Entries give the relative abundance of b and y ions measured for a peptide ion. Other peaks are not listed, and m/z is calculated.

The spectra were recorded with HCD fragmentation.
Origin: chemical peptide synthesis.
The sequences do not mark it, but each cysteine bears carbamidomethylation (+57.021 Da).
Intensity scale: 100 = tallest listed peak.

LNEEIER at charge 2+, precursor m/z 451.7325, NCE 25
[175.12]=11[y1]  [228.13]=39[b2]
[304.16]=20[y2]  [338.17]=1[y5^2+]
[357.18]=8[b3]  [395.19]=9[y6^2+]
[417.25]=43[y3]  [486.22]=3[b4]
[546.29]=33[y4]  [599.30]=1[b5]
[675.33]=100[y5]  [789.37]=65[y6]

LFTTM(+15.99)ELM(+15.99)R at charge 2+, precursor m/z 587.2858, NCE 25
[175.12]=9[y1]  [261.16]=74[b2]
[322.15]=10[y2]  [356.16]=5[y5^2+]
[362.21]=17[b3]  [406.69]=12[y6^2+]
[435.24]=9[y3]  [457.21]=57[y7^2+]
[463.26]=1[b4]  [530.74]=34[y8^2+]
[564.28]=18[y4]  [610.29]=2[b5]
[711.32]=23[y5]  [739.33]=2[b6]
[812.36]=32[y6]  [852.42]=1[b7]
[913.41]=100[y7]  [999.45]=1[b8]
[1060.48]=9[y8]

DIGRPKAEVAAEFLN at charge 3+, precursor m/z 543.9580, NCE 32
[133.06]=100[y1]  [229.12]=15[b2]
[246.14]=12[y2]  [434.24]=2[b8^2+]
[442.24]=13[b4]  [483.77]=3[b9^2+]
[519.29]=6[b10^2+]  [539.29]=2[b5]
[554.81]=10[b11^2+]  [619.33]=35[b12^2+]
[667.39]=3[b6]  [692.86]=21[b13^2+]
[738.43]=3[b7]  [749.41]=3[b14^2+]
[867.47]=7[b8]  [966.54]=5[b9]
[1037.57]=4[b10]  [1237.65]=3[b12]

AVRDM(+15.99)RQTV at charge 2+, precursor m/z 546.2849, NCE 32
[171.11]=16[b2]  [219.13]=15[y2]
[327.21]=13[b3]  [373.19]=13[b6^2+]
[442.24]=100[b4]  [503.29]=13[y4]
[650.33]=57[y5]  [765.36]=12[y6]

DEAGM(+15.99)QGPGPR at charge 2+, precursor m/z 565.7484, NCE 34
[175.12]=5[y1]  [245.08]=100[b2]
[272.17]=12[y2]  [306.17]=1[y6^2+]
[316.11]=14[b3]  [329.19]=7[y3]
[373.14]=7[b4]  [379.68]=13[y7^2+]
[408.20]=11[y8^2+]  [426.25]=43[y4]
[443.71]=34[y9^2+]  [483.27]=72[y5]
[508.23]=4[y10^2+]  [520.17]=5[b5]
[611.33]=48[y6]  [648.23]=3[b6]
[705.25]=2[b7]  [758.36]=14[y7]
[815.38]=51[y8]  [859.33]=1[b9]
[886.42]=36[y9]  [1015.46]=1[y10]

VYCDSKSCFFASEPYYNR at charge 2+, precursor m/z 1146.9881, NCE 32
[175.12]=10[y1]  [263.14]=17[b2]
[289.16]=10[y2]  [423.17]=11[b3]
[452.23]=10[y3]  [538.20]=10[b4]
[615.29]=3[y4]  [625.23]=11[b5]
[712.34]=100[y5]  [753.32]=11[b6]
[834.88]=11[y13^2+]  [840.36]=19[b7]
[841.38]=21[y6]  [878.39]=23[y14^2+]
[928.42]=39[y7]  [935.91]=8[y15^2+]
[999.45]=43[y8]  [1015.92]=38[y16^2+]
[1097.45]=15[y17^2+]  [1293.59]=20[y10]
[1365.56]=3[b11]  [1453.62]=20[y11]
[1540.65]=34[y12]  [1581.63]=8[b13]
[1668.75]=2[y13]

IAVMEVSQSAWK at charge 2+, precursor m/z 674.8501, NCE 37
[147.11]=26[y1]  [185.13]=100[b2]
[284.20]=35[b3]  [333.19]=35[y2]
[404.23]=16[y3]  [491.26]=23[y4]
[619.32]=11[y5]  [706.35]=36[y6]
[805.42]=30[y7]  [934.46]=31[y8]
[1065.50]=32[y9]  [1164.57]=13[y10]
[1235.61]=8[y11]

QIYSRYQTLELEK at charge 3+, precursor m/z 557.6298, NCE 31
[147.11]=21[y1]  [242.15]=5[b2]
[276.16]=8[y2]  [366.71]=1[y6^2+]
[389.24]=11[y3]  [406.21]=1[b6^2+]
[518.28]=13[y4]  [590.32]=8[y9^2+]
[633.84]=54[y10^2+]  [715.37]=100[y11^2+]
[732.41]=14[y6]  [762.89]=2[b12^2+]
[771.91]=16[y12^2+]  [811.41]=3[b6]
[860.47]=1[y7]